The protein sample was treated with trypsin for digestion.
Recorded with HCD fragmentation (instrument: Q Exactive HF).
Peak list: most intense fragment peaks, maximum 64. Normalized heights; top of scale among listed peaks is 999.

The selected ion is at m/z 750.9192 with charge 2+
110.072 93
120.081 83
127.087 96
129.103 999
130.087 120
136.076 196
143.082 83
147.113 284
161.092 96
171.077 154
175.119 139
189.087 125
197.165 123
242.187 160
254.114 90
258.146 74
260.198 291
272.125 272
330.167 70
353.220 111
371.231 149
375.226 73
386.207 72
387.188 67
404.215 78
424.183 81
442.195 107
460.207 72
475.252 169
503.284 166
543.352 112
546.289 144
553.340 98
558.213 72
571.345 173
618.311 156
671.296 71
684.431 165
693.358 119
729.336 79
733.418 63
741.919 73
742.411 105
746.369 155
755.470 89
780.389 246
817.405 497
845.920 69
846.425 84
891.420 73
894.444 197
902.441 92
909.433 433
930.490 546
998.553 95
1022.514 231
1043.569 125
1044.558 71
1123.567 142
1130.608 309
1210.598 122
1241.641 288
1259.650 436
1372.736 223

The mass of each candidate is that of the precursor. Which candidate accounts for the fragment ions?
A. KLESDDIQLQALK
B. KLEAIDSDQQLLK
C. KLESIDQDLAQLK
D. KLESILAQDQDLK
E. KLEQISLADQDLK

Option D: KLESILAQDQDLK.

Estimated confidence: almost certain, 99%
Fragment annotation:
y1-H2O: 129.103
y1-NH3: 130.087
y1: 147.113
b2: 242.187
y2: 260.198
LES internal: 330.167
b3-H2O: 353.220
b3: 371.231
y3: 375.226
y4: 503.284
a5: 543.352
b5-H2O: 553.340
b5: 571.345
y5: 618.311
b6: 684.431
y6-NH3: 729.336
precursor-H2O++: 741.919
precursor-NH3++: 742.411
y6: 746.369
b7: 755.470
y7: 817.405
y8: 930.490
b9: 998.553
y9: 1043.569
y10: 1130.608
b11: 1241.641
y11: 1259.650
y12: 1372.736